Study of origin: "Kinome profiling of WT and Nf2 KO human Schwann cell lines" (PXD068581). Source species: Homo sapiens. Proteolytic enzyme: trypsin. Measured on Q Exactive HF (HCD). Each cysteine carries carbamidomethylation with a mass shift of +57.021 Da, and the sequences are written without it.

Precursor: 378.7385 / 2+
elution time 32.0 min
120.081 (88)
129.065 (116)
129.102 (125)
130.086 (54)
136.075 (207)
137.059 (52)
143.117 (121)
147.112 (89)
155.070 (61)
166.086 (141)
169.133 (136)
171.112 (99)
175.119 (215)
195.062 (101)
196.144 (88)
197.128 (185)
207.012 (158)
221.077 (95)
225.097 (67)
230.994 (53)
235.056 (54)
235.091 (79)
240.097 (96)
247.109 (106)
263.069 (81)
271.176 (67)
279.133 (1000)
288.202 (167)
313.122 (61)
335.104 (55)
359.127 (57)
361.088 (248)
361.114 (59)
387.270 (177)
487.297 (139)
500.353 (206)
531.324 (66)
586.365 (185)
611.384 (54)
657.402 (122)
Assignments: 175.119 = y1; 288.202 = y2; 487.297 = y4; 586.365 = y5; 657.402 = y6; 171.112 = b2; 271.176 = y2-NH3; 143.117 = a2
ID: VAVAQLR
Confidence in the match: firm, 99%
Mods: none | Molecular formula: C33H61N11O9 | Mass error: -3.9 ppm | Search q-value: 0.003 | Protein match: Plectin (PLEC, Q15149) | Position in protein: 1738-1744 | Organism: Homo sapiens | Neutral mass: 755.462 Da | Specificity: one end was not made by the enzyme